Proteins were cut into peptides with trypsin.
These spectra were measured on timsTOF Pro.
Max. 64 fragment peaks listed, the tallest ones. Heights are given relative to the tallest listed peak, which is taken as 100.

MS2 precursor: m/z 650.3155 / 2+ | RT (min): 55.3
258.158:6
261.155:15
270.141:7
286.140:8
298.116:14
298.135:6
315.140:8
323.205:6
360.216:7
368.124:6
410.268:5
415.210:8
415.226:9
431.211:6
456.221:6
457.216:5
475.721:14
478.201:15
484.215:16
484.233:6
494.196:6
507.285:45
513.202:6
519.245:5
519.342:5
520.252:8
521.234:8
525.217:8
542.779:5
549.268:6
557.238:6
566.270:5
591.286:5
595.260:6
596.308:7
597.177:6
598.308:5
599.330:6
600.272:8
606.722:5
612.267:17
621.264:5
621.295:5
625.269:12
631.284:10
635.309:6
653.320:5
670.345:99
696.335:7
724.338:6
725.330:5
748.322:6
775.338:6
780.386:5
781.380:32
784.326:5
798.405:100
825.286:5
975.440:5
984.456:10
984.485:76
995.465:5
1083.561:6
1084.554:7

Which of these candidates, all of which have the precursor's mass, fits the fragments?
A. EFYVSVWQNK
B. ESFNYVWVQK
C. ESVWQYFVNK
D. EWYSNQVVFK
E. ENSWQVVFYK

ESVWQYFVNK, labeled C. Count of matched b and y ions: 1 for A, 2 for B, 6 for C, 0 for D and 0 for E.

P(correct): 99%
Assigned peaks: y2 = 261.155, y3 = 360.216, y4 = 507.285, y5 = 670.345, y6 = 798.405, y7 = 984.485, y8 = 1083.561, y5-NH3 = 653.320, y6-NH3 = 781.380, y7-NH3^2 = 484.233, b3-H2O = 298.135, b4-H2O = 484.215, b5-H2O = 612.267, b6-H2O = 775.338, internal WQ = 315.140, internal WQY = 478.201, internal WQYF = 625.269